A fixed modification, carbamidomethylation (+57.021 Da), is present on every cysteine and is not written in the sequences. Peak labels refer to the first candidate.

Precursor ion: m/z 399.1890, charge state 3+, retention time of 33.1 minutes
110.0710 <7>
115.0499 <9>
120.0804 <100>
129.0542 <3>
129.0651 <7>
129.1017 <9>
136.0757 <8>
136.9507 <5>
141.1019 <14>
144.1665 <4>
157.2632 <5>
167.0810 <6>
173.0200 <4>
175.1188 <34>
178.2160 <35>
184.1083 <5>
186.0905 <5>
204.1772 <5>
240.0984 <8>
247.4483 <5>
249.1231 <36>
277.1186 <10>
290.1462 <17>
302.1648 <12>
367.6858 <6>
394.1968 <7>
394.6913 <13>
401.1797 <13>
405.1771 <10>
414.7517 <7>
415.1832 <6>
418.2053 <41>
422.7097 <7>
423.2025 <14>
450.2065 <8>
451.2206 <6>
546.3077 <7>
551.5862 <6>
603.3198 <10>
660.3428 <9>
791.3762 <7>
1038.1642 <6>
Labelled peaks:
  120.08 imm F
  418.21 y3
  249.12 a2
  175.12 y1
  290.15 y2
  401.18 y3-NH3
  277.12 b2
  405.18 b3
  660.34 y4
  791.38 y5
  451.22 y6-H2O 2+
Proposed sequence: FEQMK(gg)QDR
Certainty: 99%
PTMs: a diglycine remnant of ubiquitin on K5 | Elemental formula: C49H78N16O17S | Calculated mass: 1194.5452 Da | Precursor error: +0.0 ppm | Explained intensity: 53% | Bond coverage: 6 of 7 | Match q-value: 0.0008 | Measured neutral mass: 1194.545 Da

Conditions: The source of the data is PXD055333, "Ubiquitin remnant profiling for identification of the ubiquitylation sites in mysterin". This one is from Homo sapiens. Sample conditions: strain: HEK293T; material: cells; genotype: mysterin ATPase mutant (K2426A/K2775A) overexpression; extract: K-ε-GG ubiquitin remnant peptide enrichment. For digestion, trypsin was used. The mass spectrometer used was Orbitrap Fusion Lumos, with HCD as the fragmentation method.